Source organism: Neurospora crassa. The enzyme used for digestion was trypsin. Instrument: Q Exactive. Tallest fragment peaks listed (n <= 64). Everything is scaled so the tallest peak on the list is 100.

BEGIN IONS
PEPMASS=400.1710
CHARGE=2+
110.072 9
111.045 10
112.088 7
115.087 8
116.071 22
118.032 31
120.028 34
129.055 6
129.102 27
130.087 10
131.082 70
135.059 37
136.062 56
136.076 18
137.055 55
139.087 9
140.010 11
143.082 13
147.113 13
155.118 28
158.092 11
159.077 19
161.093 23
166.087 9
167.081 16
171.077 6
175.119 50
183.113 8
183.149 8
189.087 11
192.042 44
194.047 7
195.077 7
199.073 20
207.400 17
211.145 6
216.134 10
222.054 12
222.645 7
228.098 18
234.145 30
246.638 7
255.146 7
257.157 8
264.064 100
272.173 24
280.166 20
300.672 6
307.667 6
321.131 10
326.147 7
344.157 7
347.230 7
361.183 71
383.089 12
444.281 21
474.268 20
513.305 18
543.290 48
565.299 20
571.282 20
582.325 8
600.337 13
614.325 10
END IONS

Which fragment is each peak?
361.183 (y3+), 131.082 (a2+), 175.119 (y1+), 543.290 (y5-H3PO4+), 474.268 (y4+), 159.077 (b2+), 228.098 (b3-H3PO4+), 158.092 (y1-NH3+), 614.325 (y6-H3PO4+), 344.157 (y3-NH3+), 112.088 (imm. R-NH3), 307.667 (y6-H3PO4++)

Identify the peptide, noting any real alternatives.
SAS[Phospho]IGER
Reliability: 90%
Alternatives: SAS[Phospho]LGER [5%]
The sequence fits with Ile and with Leu.

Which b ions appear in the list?
b2.

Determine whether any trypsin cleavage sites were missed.
No, none.

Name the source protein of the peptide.
Rho GTPase activator (NCU00196, U9W393), residues 836 to 842.